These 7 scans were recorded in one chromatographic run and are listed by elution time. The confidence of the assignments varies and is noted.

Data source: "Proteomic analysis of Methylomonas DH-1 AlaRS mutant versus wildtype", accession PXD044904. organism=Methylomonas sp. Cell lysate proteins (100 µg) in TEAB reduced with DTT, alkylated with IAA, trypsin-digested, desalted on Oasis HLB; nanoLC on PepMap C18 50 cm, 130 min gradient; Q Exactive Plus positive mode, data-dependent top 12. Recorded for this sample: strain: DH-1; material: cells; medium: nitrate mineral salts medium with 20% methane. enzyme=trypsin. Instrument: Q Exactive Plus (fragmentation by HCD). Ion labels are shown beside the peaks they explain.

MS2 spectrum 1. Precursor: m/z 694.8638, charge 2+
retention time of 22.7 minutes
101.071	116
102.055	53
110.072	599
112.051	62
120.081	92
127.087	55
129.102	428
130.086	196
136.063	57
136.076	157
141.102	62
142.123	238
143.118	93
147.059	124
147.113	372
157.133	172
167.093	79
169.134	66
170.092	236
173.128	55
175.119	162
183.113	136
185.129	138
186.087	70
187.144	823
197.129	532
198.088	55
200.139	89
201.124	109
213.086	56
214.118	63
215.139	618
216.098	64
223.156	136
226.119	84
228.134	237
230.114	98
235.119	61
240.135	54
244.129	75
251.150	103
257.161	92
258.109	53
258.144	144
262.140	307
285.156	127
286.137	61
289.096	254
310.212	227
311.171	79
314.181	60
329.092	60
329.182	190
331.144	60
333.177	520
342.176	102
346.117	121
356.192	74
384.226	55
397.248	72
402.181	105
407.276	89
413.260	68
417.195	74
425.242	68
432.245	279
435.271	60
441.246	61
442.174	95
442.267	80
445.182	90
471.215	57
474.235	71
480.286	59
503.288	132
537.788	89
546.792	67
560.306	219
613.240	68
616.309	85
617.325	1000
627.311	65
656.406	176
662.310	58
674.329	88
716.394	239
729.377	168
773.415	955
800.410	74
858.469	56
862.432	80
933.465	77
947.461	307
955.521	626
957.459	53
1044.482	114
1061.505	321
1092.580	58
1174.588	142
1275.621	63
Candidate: no reliable match
Precursor neutral mass: 1387.713 Da

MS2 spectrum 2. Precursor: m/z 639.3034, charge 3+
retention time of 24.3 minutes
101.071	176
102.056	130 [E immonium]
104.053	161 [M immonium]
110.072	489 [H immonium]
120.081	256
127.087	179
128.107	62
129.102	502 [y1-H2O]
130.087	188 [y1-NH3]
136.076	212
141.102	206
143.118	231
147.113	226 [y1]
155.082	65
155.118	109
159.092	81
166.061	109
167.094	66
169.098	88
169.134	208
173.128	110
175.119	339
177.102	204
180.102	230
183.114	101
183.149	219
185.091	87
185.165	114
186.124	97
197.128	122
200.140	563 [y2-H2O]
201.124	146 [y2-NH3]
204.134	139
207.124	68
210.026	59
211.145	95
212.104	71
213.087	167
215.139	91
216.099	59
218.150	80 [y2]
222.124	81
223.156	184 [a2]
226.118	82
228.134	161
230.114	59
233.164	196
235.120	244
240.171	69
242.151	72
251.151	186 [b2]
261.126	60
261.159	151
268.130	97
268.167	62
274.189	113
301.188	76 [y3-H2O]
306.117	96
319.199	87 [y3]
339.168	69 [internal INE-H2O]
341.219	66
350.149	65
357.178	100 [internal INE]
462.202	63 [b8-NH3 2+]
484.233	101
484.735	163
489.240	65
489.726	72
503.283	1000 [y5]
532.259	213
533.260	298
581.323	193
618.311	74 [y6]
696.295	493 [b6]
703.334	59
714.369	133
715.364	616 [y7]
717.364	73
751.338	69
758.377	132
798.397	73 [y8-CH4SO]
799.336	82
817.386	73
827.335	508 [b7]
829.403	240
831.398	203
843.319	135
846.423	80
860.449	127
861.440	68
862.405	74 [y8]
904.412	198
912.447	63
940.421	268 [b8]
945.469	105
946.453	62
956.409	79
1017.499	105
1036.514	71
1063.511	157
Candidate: HINESDMILM[Oxidation]PDPSTAK via the M+1 peak
Assignment confidence: secure, 99%
Bond coverage: 11 of 16
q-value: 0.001
Precursor neutral mass: 1914.888 Da (M+1 peak)
Residues the ladder does not order: H1-I2, N3-D6, P13-S14

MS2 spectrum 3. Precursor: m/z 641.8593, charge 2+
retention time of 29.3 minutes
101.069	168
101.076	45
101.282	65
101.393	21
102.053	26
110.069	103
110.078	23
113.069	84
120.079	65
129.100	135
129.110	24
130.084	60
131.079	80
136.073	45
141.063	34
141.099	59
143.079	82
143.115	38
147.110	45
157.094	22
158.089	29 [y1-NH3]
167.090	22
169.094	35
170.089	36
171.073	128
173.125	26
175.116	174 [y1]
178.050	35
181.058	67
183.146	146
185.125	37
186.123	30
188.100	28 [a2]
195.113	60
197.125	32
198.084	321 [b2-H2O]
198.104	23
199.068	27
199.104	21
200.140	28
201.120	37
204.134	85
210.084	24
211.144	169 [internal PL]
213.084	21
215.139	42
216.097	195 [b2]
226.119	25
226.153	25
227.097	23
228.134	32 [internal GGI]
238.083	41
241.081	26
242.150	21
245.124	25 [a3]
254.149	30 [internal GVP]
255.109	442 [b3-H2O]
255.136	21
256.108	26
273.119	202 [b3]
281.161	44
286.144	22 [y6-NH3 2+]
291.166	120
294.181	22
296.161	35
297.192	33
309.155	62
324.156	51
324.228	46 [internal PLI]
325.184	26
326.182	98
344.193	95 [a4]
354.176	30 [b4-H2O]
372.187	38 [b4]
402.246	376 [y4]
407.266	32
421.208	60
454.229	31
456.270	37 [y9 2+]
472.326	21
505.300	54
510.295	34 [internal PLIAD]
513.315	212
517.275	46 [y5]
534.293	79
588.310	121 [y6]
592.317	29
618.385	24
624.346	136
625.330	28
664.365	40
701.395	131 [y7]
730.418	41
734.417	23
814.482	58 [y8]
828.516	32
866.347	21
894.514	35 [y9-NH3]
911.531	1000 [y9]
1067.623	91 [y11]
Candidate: [Carbamidomethyl]-GTGVPLIADGGIR
Assignment confidence: favoured, 65%
Precursor neutral mass: 1281.704 Da

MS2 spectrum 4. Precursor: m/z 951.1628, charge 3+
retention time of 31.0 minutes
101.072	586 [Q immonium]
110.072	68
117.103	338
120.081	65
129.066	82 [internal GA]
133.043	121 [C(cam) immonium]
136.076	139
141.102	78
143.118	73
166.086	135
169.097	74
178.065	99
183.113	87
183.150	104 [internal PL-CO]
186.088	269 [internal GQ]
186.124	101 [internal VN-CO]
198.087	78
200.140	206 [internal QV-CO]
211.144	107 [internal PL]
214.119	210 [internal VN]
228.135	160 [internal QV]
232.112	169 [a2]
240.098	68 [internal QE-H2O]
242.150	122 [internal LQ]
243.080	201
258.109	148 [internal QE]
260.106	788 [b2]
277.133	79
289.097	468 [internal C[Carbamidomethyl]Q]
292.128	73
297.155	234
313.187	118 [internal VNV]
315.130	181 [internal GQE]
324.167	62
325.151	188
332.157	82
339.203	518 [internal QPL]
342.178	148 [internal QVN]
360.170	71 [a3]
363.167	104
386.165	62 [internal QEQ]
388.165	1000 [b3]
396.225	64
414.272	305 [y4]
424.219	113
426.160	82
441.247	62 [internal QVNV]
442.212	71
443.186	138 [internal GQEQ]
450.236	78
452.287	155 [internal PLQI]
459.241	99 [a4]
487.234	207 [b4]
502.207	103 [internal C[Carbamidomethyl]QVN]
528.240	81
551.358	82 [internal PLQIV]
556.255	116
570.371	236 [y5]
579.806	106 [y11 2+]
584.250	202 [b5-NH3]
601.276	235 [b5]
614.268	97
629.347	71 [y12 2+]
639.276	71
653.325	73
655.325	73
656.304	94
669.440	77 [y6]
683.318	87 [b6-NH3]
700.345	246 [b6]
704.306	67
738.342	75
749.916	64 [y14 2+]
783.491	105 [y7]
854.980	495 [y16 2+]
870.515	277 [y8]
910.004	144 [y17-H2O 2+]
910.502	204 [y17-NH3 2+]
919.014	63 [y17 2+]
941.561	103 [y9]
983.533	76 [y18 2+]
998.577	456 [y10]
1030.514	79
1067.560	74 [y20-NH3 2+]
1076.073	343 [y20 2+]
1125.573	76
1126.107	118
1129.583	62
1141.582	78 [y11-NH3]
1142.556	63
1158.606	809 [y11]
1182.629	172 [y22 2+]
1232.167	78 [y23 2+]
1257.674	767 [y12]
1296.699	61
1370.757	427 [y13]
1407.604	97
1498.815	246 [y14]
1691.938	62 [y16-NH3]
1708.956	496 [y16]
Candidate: VC[Carbamidomethyl]QVNVGQEQPLQIVC[Carbamidomethyl]GASNVRPGLK via the M+1 peak
Assignment confidence: secure, 99%
Bond coverage: 19 of 25
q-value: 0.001
Precursor neutral mass: 2850.467 Da (M+1 peak)
Residues the ladder does not order: V1-C2, G7-Q8, P11-L12, P23-K26

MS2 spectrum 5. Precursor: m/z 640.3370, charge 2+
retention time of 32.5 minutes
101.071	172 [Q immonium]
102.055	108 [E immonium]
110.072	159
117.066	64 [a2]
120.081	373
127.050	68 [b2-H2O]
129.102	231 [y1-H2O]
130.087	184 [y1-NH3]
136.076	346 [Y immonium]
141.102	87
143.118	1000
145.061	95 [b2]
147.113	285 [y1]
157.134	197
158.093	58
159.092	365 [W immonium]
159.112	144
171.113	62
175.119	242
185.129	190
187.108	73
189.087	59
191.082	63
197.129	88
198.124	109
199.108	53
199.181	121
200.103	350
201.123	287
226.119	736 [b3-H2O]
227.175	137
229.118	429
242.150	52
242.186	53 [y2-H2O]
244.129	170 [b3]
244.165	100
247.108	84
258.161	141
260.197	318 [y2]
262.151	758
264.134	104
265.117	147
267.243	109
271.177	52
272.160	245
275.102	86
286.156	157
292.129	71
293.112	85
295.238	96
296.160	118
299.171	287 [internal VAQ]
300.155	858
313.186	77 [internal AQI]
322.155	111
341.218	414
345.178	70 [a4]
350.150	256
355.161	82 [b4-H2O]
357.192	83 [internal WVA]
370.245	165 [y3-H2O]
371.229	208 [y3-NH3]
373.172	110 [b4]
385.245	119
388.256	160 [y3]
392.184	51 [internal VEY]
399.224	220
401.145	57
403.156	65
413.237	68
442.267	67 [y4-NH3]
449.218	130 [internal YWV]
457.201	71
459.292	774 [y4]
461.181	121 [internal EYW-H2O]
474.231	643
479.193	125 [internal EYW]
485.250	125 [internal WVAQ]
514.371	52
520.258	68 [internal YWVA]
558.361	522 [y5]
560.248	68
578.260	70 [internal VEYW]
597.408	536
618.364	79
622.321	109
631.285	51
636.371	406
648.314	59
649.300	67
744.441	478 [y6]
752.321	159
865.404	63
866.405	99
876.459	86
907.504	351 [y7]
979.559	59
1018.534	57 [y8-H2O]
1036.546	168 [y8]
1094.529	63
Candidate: GSVEYWVAQIK
Assignment confidence: secure, 99%
Bond coverage: 9 of 10
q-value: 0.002
Precursor neutral mass: 1278.659 Da
Residues the ladder does not order: G1-S2

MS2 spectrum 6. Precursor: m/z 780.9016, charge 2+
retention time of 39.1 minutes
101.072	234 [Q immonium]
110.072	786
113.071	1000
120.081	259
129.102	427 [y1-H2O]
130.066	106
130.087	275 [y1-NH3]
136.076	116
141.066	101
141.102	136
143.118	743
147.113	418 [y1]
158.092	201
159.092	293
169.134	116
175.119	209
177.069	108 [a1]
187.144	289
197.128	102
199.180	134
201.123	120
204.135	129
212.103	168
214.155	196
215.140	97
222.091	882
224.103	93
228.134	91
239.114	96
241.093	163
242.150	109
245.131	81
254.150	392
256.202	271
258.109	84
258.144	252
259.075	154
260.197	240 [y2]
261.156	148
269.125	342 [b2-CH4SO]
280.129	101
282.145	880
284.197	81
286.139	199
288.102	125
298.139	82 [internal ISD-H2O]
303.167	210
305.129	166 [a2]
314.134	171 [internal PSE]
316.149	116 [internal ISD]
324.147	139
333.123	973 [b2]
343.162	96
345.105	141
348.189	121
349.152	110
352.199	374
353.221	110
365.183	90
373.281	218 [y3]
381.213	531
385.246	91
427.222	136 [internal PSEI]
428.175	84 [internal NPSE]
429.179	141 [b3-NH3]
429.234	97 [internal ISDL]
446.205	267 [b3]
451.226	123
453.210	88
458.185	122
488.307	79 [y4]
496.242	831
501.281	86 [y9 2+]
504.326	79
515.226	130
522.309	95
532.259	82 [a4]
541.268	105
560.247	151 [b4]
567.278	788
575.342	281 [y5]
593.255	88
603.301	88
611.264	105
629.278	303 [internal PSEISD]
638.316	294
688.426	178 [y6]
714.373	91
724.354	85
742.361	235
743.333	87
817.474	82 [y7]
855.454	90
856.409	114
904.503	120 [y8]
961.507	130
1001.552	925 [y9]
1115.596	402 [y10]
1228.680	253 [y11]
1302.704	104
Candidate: [Carbamidomethyl]-M[Oxidation]QLNPSEISDLIK
Assignment confidence: favoured, 75%
Precursor neutral mass: 1559.789 Da

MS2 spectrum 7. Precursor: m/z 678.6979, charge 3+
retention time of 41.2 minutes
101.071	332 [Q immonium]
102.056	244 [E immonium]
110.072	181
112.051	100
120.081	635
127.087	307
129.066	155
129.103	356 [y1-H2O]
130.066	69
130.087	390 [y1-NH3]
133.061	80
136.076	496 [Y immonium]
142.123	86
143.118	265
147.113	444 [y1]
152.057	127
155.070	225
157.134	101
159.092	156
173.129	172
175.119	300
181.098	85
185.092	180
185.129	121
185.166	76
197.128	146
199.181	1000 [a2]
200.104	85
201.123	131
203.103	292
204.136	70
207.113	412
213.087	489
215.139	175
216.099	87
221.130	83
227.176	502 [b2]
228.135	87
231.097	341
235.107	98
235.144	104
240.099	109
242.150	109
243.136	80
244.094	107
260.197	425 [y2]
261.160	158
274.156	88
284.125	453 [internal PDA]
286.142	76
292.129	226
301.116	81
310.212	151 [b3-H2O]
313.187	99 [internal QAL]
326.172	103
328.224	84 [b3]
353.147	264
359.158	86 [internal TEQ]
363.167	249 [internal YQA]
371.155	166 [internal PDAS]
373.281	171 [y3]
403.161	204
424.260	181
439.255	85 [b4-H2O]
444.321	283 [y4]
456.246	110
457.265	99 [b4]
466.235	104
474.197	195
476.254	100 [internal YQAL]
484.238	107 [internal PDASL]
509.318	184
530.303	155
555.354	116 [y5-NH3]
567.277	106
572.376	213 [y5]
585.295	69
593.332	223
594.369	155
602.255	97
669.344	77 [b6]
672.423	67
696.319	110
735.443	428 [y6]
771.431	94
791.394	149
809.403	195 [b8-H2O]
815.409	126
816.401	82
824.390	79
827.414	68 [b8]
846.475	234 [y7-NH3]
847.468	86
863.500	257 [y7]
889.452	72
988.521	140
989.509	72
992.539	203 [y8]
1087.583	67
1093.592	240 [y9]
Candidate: ILTEPDASLTEQYQALLK via the M+1 peak
Assignment confidence: secure, 99%
Bond coverage: 14 of 17
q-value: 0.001
Precursor neutral mass: 2033.072 Da (M+1 peak)
Residues the ladder does not order: P5-D6, A7-S8